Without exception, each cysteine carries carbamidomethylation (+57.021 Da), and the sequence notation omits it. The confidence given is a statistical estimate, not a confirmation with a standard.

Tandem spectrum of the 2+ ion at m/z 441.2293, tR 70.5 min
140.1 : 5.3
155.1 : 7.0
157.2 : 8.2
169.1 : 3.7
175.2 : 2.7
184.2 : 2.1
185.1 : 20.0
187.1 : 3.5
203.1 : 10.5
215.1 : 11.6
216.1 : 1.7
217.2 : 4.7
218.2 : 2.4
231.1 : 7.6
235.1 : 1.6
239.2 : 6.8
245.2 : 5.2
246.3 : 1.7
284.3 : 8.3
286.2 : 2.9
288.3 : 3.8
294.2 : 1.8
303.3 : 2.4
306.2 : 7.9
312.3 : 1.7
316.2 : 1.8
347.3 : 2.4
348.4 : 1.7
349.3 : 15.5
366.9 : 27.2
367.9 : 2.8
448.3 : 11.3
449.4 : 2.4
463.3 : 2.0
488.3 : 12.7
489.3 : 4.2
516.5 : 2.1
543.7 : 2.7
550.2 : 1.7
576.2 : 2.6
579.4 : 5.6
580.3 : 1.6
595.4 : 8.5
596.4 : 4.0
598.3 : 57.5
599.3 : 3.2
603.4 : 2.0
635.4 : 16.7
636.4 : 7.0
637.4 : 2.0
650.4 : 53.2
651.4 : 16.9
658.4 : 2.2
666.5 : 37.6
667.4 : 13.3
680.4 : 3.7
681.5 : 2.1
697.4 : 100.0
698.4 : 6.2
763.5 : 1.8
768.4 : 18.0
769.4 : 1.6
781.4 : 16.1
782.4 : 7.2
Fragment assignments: 157.2 is a_2 or y_1-H2O; 175.2 is y_1; 185.1 is b_2; 284.3 is b_3; 288.3 is y_2-H2O; 306.2 is y_2; 349.3 is y_5++; 598.3 is y_4; 599.3 is y_4 isotope; 680.4 is y_5-NH3; 681.5 is y_5-NH3 isotope; 697.4 is y_5; 698.4 is y_5 isotope; 768.4 is y_6; 769.4 is y_6 isotope
Matches:
#1 IAVYEMR [confident]
Modified residues: none | Formula: C39H64N10O11S | From protein: Transcription antitermination protein NusB (nusB, Q6MNX9) | Position in protein: 87-93 | Measured neutral mass: 880.444 Da

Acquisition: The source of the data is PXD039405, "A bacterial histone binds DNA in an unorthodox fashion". Sample conditions: organism: Bdellovibrio bacteriovorus; material: cells; extract: sucrose gradient top fraction (soluble cytosolic proteins); method: LTQ Orbitrap Velos, CID, 120 min stepped gradient. Proteolytic enzyme: trypsin. Acquired with CID fragmentation. Low-resolution MS/MS; allow 0.5 m/z on fragment masses.